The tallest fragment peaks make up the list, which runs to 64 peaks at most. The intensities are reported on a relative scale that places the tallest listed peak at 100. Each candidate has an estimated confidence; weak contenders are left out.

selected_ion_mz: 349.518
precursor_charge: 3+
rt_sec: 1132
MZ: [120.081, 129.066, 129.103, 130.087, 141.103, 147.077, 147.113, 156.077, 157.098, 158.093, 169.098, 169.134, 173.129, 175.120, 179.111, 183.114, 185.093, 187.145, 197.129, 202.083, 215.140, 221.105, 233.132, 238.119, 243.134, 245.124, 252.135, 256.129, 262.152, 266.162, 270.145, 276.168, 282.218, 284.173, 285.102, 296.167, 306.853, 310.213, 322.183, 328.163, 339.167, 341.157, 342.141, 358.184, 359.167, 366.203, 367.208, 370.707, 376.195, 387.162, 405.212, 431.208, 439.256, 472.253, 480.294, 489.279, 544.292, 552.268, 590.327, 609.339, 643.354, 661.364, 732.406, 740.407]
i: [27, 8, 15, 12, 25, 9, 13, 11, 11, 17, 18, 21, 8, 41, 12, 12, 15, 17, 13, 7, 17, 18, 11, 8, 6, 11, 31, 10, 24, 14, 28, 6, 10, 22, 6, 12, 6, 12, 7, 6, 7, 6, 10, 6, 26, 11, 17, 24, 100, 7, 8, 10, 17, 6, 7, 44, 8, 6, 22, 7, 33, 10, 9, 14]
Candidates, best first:
* M(ox)ILEIM(ox)HK - 0.90
Theoretical neutral mass: 1045.5300 Da
Explained intensity: 19%
Bond coverage: 4 of 7
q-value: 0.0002
Source protein: Insulin-like growth factor 2 mRNA-binding protein 1 (IGF2BP1, Q9NZI8)
Residues: 259-266
Taxon: Homo sapiens
Measured neutral mass: 1045.532 Da
Order taken from the database: M1-E4
Matched peaks: {"129.103": "y1-H2O", "130.087": "y1-NH3", "147.113": "y1", "197.129": "b2-CH4SO", "233.132": "a2", "266.162": "y2-H2O", "284.173": "y2", "310.213": "b3-CH4SO", "328.163": "y5-H2O++", "367.208": "y3-CH4SO", "431.208": "y3", "439.256": "b4-CH4SO", "480.294": "y4-CH4SO", "544.292": "y4", "609.339": "y5-CH4SO"}
Further peaks fit a co-eluting peptide: LSSPATLNSR (3+), giving y1 175.120, y2 262.152, y3 376.195, y4 489.279, y5 590.327, y6 661.364

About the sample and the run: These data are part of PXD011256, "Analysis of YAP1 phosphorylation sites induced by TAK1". Organism: Homo sapiens. Recorded for this sample: strain: HEK293T; material: cells; genotype: Flag-YAP with HA-TAK1 overexpression; extract: anti-Flag immunoprecipitate (YAP). For digestion, trypsin was used. Instrument = LTQ Orbitrap Elite; fragmentation = HCD.